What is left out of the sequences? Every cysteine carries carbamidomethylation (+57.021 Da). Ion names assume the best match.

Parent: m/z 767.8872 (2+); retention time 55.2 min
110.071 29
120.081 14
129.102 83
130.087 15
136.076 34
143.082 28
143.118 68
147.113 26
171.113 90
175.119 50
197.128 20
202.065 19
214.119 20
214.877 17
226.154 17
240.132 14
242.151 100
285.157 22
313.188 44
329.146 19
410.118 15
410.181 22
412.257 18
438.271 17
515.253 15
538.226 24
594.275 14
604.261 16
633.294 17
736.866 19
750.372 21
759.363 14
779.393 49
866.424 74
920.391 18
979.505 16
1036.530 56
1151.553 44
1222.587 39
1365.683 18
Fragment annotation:
147.113 y1 +K
438.271 y3 +YK
779.393 y6 +PDE
866.424 y7 +S
979.505 y8 +L
1036.530 y9 +G
1151.553 y10 +D
1222.587 y11 +A
171.113 b2 +AV
242.151 b3 +A
313.188 b4 +A
129.102 y1-H2O
130.087 y1-NH3
143.118 a2
143.082 internal AA
214.119 internal AAA
329.146 internal AAAD
136.076 Y immonium
Possible sequences:
1. AVAAADGLSPDEYKK: 99%
Modifications: none | Formula: C67H107N17O24 | Monoisotopic mass: 1533.7675 Da | Precursor mass error: -5.0 ppm | Share of listed intensity explained: 65% | Cleavages seen: 10 of 14 | Source protein: Endoglucanase (DPMN_047833, A0A9D4HZI6) | Cleavage: one end was not made by the enzyme | Stretches of unproven order: A1-V2, P10-E12, Y13-K14

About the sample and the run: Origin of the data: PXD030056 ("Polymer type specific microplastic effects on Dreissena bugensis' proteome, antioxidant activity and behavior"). The specimen is from Dreissena rostriformis bugensis. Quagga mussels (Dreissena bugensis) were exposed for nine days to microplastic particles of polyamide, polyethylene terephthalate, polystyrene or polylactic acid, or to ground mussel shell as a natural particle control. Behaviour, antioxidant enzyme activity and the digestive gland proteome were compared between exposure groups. Experimental condition: material: digestive gland. Proteins were cut into peptides with trypsin. Instrument for these spectra: Q Exactive HF-X.